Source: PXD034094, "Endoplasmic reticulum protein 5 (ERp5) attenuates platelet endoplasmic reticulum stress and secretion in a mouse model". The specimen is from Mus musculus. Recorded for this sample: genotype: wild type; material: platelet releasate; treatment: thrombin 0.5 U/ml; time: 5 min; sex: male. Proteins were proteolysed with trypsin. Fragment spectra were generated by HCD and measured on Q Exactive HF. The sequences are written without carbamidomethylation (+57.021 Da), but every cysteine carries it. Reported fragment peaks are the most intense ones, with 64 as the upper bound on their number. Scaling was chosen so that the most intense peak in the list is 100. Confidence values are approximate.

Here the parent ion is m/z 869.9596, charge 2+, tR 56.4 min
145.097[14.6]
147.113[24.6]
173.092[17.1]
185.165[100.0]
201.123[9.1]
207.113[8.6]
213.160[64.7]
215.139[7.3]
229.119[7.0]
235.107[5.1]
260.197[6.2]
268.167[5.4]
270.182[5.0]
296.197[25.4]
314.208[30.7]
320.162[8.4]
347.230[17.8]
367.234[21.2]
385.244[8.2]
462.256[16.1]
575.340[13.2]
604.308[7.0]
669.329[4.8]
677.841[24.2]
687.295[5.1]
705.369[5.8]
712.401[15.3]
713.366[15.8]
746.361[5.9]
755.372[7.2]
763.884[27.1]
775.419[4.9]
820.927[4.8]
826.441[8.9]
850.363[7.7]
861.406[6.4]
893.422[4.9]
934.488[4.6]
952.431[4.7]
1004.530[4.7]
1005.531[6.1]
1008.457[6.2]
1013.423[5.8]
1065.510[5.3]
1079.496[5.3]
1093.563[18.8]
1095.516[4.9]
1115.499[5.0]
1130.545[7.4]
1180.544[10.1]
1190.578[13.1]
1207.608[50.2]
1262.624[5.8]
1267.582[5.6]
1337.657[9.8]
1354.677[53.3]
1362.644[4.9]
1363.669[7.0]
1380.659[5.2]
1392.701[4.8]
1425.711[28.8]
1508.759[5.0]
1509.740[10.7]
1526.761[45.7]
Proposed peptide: VITAFND[Dehydrated]GLNHLDSLK (85%)
Precursor error: -0.2 ppm
Matched intensity: 82%
Bonds covered: 12 of 15
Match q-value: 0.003
Residues whose order the peaks leave open: V1-I2, D7-L9
Ion assignments:
m/z 147.113: y1
m/z 260.197: y2
m/z 347.230: y3
m/z 462.256: y4
m/z 575.340: y5
m/z 712.401: y6
m/z 826.441: y7
m/z 1093.563: y10
m/z 1207.608: y11
m/z 604.308: y11^2
m/z 1354.677: y12
m/z 677.841: y12^2
m/z 1425.711: y13
m/z 713.366: y13^2
m/z 1526.761: y14
m/z 763.884: y14^2
m/z 213.160: b2
m/z 314.208: b3
m/z 385.244: b4
m/z 1392.701: b13
m/z 1190.578: y11-NH3
m/z 1337.657: y12-NH3
m/z 669.329: y12-NH3^2
m/z 1508.759: y14-H2O
m/z 1509.740: y14-NH3
m/z 755.372: y14-NH3^2
m/z 296.197: b3-H2O
m/z 367.234: b4-H2O
m/z 185.165: a2
m/z 145.097: TA-CO internal
m/z 173.092: TA internal
m/z 201.123: SL internal
m/z 215.139: IT internal
m/z 229.119: LD internal
m/z 320.162: TAF internal